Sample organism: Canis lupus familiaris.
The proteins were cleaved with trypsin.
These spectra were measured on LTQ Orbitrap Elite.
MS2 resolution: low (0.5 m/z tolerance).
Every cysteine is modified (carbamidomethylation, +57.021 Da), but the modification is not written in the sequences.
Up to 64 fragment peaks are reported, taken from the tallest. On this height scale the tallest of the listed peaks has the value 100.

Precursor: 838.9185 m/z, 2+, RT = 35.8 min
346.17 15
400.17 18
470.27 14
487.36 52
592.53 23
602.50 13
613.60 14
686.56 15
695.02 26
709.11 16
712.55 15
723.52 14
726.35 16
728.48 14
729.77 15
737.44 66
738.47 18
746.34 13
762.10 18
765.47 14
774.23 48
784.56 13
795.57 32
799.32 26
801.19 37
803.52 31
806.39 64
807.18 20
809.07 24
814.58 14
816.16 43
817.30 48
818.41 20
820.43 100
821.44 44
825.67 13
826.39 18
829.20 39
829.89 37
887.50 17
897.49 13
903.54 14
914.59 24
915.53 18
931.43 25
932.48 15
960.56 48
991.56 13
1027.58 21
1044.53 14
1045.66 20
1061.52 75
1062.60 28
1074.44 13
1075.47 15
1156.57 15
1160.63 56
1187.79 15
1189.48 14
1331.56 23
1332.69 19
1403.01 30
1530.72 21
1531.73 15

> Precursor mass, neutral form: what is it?
Multiplying (m/z − 1.00728) by 2 gives a neutral mass of 1675.822 Da.

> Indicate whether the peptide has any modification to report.
No, none.

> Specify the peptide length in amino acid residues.
Its length is 16 residues.

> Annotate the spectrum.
[(346.17, "y3"), (816.16, "y7"), (903.54, "y8"), (960.56, "y9"), (1061.52, "y10"), (1160.63, "y11"), (695.02, "y13++"), (795.57, "y15++"), (774.23, "b8"), (1074.44, "b11"), (1331.56, "b13"), (1530.72, "b15"), (799.32, "y7-NH3"), (1044.53, "y10-NH3"), (400.17, "b4-H2O"), (829.89, "parent-H2O++"), (1062.60, "y10 iso1"), (1332.69, "b13 iso1"), (1531.73, "b15 iso1")]

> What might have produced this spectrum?
#1 SNSEVVTGSGRQEAQK - 99%

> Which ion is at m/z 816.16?
Peak at m/z 816.16, assigned y7: the last 7 residues (GRQEAQK), charge 1+.